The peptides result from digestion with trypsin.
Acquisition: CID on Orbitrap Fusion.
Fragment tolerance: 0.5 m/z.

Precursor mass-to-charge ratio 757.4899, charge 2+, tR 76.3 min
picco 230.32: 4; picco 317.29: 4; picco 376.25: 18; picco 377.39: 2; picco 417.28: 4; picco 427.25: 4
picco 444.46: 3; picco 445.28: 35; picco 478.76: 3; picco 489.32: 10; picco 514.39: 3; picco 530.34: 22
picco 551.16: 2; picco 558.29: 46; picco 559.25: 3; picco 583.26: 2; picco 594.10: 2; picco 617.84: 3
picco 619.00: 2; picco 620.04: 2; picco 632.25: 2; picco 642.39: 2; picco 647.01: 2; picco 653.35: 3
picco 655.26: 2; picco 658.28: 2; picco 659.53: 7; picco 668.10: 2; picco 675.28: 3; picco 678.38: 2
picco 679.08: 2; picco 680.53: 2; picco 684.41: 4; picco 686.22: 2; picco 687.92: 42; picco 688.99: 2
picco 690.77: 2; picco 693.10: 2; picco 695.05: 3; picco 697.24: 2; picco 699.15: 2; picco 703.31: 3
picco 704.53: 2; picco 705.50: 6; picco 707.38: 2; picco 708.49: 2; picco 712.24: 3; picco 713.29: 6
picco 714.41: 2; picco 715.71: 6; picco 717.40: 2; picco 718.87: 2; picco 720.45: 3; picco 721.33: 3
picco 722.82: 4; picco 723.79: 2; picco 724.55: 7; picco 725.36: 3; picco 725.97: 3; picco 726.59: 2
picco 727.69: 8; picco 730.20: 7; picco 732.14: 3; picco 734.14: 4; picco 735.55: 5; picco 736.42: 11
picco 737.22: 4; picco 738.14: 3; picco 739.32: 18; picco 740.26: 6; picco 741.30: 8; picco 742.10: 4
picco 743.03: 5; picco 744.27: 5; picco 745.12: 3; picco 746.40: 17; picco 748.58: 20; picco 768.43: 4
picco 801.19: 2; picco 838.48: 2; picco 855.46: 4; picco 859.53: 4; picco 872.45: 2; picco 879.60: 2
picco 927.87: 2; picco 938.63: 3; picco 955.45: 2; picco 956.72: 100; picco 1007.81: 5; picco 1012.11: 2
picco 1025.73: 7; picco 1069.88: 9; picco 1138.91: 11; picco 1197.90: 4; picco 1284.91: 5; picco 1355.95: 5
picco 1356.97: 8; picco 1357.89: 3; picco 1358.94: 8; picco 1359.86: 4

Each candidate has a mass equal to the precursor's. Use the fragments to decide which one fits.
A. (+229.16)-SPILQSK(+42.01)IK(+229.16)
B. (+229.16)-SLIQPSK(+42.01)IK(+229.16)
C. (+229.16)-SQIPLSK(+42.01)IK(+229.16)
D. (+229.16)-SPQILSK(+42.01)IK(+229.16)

C fits best. Tally of matched b and y ions: 11 for A, 10 for B, 17 for C and 13 for D.

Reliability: high, 99%
Fragment matches: 956.72 y6; 558.29 b3; 445.28 b2; 530.34 a3; 748.58 precursor-18^2; 376.25 y1; 746.40 y4; 1138.91 b8; 489.32 y2; 1069.88 y7; 1025.73 b7; 659.53 y3; 317.29 b1; 768.43 b5; 855.46 b6; 859.53 y5; 1197.90 y8; 417.28 a2; 427.25 b2-18; 938.63 y6-18; 559.25 b3 13C; 838.48 b6-17; 377.39 y1 13C